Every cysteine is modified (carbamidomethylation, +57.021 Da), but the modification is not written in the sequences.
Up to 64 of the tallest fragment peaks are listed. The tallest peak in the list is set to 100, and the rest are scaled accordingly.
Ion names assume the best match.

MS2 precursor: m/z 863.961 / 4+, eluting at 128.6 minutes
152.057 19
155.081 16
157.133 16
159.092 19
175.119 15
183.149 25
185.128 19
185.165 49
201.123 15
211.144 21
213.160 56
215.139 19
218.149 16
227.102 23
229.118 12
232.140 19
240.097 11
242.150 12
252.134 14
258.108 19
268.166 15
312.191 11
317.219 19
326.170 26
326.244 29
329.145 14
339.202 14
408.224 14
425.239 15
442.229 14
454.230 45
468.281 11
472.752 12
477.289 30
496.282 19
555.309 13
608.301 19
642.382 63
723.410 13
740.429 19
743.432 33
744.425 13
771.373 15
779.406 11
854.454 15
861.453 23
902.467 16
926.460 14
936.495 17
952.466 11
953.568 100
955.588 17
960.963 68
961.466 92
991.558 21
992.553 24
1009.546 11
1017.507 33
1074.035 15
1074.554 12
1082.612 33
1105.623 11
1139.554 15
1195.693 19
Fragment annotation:
185.165,a2
201.123,y2-NH3
213.160,b2
218.149,y2
242.150,internal GLA
258.108,internal ADA
268.166,internal PGL
312.191,internal PIT
317.219,y3
326.170,internal PEV
326.244,b3
339.202,internal PGLA
425.239,internal PEVV
454.230,internal PGLAD
468.281,y9-H2O^2
477.289,y9^2
642.382,y6
723.410,b7-NH3
740.429,b7
743.432,y7
953.568,y9
991.558,b10-H2O
992.553,b10-H2O isotope
1082.612,y10
1105.623,b11-NH3
1195.693,y11
Proposed sequence: VILVNSNPATIMTDPGLADATYIEPITPEVVAK, probability 0.90
Calculated monoisotopic mass: 3451.8160 Da | From protein: Carbamoyl phosphate synthase large chain (carB, Q5LUX9) | Residues: 44-76 | Organism: Ruegeria pomeroyi | Stretches of unproven order: V1-I2, V4-N7, P8-Y22, P25-I26, P28-V30, A32-K33

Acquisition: The study's record names Alteromonas macleodii and Ruegeria pomeroyi DSS-3. Conditions of this sample: strain: DSS-3; material: cells; medium: glucose + acetate. Enzymatic digestion was performed using trypsin. Measurements were performed with Orbitrap Fusion as the instrument.